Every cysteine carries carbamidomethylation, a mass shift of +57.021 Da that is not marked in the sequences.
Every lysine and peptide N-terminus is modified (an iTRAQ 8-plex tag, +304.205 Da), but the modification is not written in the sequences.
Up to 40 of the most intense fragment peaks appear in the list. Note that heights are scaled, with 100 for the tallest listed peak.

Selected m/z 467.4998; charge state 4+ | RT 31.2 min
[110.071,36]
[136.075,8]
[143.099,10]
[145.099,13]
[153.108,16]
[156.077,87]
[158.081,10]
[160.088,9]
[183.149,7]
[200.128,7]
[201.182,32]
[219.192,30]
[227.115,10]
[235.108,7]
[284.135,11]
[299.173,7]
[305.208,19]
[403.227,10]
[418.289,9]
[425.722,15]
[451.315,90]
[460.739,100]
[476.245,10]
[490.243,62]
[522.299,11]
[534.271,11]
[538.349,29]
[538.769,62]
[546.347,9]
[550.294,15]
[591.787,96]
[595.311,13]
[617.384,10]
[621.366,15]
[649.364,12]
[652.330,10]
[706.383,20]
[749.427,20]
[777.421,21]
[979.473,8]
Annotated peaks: 451.32 = y1, 538.35 = y2, 403.23 = b5(2+), 460.74 = b6(2+), 534.27 = b7(2+), 591.79 = b8(2+)
Putative peptide: RGTGEDFDFSK, high, 99%
Modified residues: only the fixed ones
Calculated monoisotopic mass: 1865.9733 Da
Intensity explained: 34%
Bond coverage: 6 of 10
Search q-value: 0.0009
Organism: Penaeus vannamei
Neutral mass: 1865.970 Da

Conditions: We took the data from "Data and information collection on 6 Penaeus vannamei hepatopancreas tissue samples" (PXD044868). The sample was obtained from Penaeus vannamei. Protease used: trypsin. Mass spectrometer: Q Exactive HF.